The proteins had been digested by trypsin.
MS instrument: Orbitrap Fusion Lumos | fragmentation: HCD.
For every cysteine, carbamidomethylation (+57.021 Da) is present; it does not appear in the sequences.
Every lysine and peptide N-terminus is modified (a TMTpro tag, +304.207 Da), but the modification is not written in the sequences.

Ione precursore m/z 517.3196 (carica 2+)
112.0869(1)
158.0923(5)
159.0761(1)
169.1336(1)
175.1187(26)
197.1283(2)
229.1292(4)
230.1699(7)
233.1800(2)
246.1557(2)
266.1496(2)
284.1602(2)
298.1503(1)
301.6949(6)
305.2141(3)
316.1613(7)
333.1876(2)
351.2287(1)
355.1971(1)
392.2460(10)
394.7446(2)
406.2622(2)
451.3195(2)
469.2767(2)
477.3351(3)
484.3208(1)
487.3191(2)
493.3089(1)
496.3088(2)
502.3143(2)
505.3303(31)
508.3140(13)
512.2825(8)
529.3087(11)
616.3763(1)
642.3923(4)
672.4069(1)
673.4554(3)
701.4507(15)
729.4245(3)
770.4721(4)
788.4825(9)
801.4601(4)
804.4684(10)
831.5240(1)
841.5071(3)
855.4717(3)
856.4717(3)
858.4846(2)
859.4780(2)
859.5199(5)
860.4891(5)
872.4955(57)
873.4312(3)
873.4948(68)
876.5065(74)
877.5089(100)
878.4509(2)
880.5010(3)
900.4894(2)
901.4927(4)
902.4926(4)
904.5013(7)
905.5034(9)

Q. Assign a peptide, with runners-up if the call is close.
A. SIPVSAR
Posterior probability: 99%
Close rivals: none found

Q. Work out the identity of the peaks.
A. imm R-NH3 at 112.0869 | y1-NH3+ at 158.0923 | y1+ at 175.1187 | y2-NH3+ at 229.1292 | y2+ at 246.1557 | internal PVS-H2O at 266.1496 | internal PVS at 284.1602 | cleaved tag at 305.2141 | y3-NH3+ at 316.1613 | y3+ at 333.1876 | internal PVSA at 355.1971 | b1+ at 392.2460 | a2+ at 477.3351 | b2-H2O+ at 487.3191 | b2+ at 505.3303 | p-H2O++ at 508.3140 | y5-NH3+ at 512.2825 | y5+ at 529.3087 | y6+ at 642.3923 | a4+ at 673.4554 | b4+ at 701.4507 | b5-H2O+ at 770.4721 | b5+ at 788.4825 | a6+ at 831.5240 | b6-H2O+ at 841.5071 | b6+ at 859.5199